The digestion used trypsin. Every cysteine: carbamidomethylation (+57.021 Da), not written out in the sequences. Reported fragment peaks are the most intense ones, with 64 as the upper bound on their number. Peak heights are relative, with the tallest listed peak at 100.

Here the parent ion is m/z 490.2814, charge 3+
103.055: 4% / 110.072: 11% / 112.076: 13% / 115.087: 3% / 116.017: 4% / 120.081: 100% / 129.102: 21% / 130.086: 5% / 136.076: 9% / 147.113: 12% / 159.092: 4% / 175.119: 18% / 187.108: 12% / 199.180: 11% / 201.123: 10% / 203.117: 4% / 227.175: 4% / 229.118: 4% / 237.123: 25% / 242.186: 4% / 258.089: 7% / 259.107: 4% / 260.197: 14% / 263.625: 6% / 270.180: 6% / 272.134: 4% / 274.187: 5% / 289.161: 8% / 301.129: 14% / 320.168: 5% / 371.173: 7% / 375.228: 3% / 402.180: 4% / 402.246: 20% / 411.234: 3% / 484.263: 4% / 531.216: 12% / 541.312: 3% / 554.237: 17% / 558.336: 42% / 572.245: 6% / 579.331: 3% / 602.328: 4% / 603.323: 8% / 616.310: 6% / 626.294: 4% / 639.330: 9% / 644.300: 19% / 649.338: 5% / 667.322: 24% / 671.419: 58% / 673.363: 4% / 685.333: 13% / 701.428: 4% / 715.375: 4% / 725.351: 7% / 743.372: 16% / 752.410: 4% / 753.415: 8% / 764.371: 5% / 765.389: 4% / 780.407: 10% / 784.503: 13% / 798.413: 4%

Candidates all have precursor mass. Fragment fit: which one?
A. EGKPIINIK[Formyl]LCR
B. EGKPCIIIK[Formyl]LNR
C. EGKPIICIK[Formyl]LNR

Answer: B

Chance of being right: 90%
Matched peaks:
ion	m/z
y5	671.419
y4	558.336
b6-H2O	667.322
y3	402.246
y1	175.119
b5-H2O	554.237
y6	784.503
b6	685.333
b7-H2O	780.407
y2	289.161
internal PCI	371.173
b5	572.245
b7	798.413
y2-NH3	272.134
y4-NH3	541.312